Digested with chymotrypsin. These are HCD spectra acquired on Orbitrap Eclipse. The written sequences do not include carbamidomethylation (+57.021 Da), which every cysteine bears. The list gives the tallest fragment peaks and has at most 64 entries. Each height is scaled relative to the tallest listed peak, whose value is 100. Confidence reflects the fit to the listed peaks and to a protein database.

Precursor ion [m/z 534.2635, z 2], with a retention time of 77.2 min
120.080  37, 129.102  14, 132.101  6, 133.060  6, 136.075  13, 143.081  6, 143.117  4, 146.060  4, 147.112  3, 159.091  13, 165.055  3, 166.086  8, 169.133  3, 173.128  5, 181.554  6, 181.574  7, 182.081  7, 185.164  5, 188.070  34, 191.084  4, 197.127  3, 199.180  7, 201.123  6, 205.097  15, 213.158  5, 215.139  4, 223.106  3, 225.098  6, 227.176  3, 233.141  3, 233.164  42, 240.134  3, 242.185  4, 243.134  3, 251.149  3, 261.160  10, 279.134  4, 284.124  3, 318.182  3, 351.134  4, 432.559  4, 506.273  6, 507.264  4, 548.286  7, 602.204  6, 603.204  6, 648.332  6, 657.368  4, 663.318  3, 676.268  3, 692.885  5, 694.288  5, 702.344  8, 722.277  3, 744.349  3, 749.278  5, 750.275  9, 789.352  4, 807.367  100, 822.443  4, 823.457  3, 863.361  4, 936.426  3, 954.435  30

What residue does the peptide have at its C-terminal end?
Leucine or isoleucine (L/I)

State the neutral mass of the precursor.
Applying (m/z − 1.00728) × 2 yields 1066.512 Da.

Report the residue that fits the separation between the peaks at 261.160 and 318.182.
The spacing of 57.022 matches glycine (G), whose residue mass is 57.021.

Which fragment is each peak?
{"y(1)": 132.10, "y(4)": 548.29, "y(5)": 663.32, "y(8)": 954.44, "b(2)": 261.16, "b(3)": 318.18, "b(8)": 936.43, "y(2)-H2O": 243.13, "y(7)-H2O": 789.35, "a(2)": 233.16, "internal-FG": 205.10, "immonium F": 120.08}

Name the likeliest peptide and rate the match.
LFGSDRMEL
Estimated probability: 99%